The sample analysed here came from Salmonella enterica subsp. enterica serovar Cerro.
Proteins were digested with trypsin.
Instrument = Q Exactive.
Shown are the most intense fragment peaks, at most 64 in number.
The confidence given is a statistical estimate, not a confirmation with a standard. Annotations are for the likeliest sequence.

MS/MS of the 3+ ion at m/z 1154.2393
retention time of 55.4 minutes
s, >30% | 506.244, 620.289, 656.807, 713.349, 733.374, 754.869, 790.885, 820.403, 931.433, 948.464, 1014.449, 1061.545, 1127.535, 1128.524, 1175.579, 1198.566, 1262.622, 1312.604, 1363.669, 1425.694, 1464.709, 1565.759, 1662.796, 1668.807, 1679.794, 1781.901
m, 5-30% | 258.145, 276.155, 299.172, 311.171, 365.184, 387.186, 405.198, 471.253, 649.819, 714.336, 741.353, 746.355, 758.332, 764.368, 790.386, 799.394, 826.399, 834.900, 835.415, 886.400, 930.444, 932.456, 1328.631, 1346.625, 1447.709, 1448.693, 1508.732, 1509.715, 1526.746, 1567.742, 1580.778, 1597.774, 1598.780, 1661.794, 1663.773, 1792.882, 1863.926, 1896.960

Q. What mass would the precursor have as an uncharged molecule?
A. It comes to 3459.696 Da, via (m/z − 1.00728) × 3.

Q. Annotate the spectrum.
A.
m/z 276.16: y2
m/z 405.20: y3
m/z 506.24: y4
m/z 620.29: y5
m/z 733.37: y6
m/z 820.40: y7
m/z 948.46: y8
m/z 1061.55: y9
m/z 1175.58: y10
m/z 1262.62: y11
m/z 1363.67: y12
m/z 1464.71: y13
m/z 1565.76: y14
m/z 1679.79: y15
m/z 1792.88: y16
m/z 1863.93: y17
m/z 932.46: y17 2+
m/z 758.33: b6
m/z 886.40: b7
m/z 1014.45: b9
m/z 1127.54: b10
m/z 1198.57: b11
m/z 1312.60: b12
m/z 656.81: b12 2+
m/z 1425.69: b13
m/z 713.35: b13 2+
m/z 1526.75: b14
m/z 1597.77: b15
m/z 799.39: b15 2+
m/z 1668.81: b16
m/z 834.90: b16 2+
m/z 1781.90: b17
m/z 258.15: y2-H2O
m/z 387.19: y3-H2O
m/z 930.44: y8-H2O
m/z 931.43: y8-NH3
m/z 1346.63: y12-NH3
m/z 1447.71: y13-NH3
m/z 1661.79: y15-H2O
m/z 1662.80: y15-NH3
m/z 1508.73: b14-H2O
m/z 1509.72: b14-NH3
m/z 754.87: b14-H2O 2+
m/z 790.39: b15-H2O 2+
m/z 790.89: b15-NH3 2+
m/z 826.40: b16-NH3 2+
m/z 299.17: internal LAN
m/z 1598.78: b15 M+1

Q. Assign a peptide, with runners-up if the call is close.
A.
- VEMFNHQGALANLTAAINTTTSNIQSLNTEEK	99%

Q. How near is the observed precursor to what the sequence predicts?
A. Error +0.6 ppm vs. calculated m/z 1154.2386.